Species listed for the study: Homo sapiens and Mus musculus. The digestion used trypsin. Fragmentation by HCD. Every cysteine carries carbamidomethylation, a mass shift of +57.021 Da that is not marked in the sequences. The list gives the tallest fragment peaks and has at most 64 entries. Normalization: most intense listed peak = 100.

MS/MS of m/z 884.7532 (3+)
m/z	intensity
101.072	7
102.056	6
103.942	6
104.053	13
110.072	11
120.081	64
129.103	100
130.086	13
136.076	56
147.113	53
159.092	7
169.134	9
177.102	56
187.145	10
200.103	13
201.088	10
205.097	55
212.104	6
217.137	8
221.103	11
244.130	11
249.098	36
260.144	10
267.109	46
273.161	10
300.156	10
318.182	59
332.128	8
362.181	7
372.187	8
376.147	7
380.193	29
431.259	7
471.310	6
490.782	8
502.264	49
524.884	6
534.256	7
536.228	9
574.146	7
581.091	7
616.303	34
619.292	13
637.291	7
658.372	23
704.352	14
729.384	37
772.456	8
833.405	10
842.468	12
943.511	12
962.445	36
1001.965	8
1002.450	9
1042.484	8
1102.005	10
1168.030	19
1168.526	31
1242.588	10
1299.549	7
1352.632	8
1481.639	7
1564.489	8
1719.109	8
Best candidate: AQATDPDSGPNSYIEYTLLNPSGNK
Match confidence: probable, 90%
Other contenders: none
Modified residues: none
Calculated mass: 2651.2351 Da
Mass error: +1.0 ppm
Share of listed intensity explained: 39%
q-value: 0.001
Peak identities:
101.072	7	Imm-Q
102.056	6	Imm-E
103.942	6	?
104.053	13	?
110.072	11	?
120.081	64	?
129.103	100	y1-H2O
130.086	13	y1-NH3
136.076	56	Imm-Y
147.113	53	y1
159.092	7	?
169.134	9	?
177.102	56	?
187.145	10	?
200.103	13	b2
201.088	10	?
205.097	55	?
212.104	6	?
217.137	8	?
221.103	11	?
244.130	11	y2-NH3
249.098	36	?
260.144	10	?
267.109	46	?
273.161	10	?
300.156	10	?
318.182	59	y3
332.128	8	?
362.181	7	?
372.187	8	b4
376.147	7	?
380.193	29	?
431.259	7	?
471.310	6	?
490.782	8	?
502.264	49	y5
524.884	6	?
534.256	7	?
536.228	9	?
574.146	7	?
581.091	7	?
616.303	34	y6
619.292	13	?
637.291	7	?
658.372	23	?
704.352	14	?
729.384	37	y7
772.456	8	?
833.405	10	?
842.468	12	y8
943.511	12	y9
962.445	36	?
1001.965	8	?
1002.450	9	?
1042.484	8	?
1102.005	10	?
1168.030	19	?
1168.526	31	?
1242.588	10	?
1299.549	7	?
1352.632	8	?
1481.639	7	?
1564.489	8	?
1719.109	8	?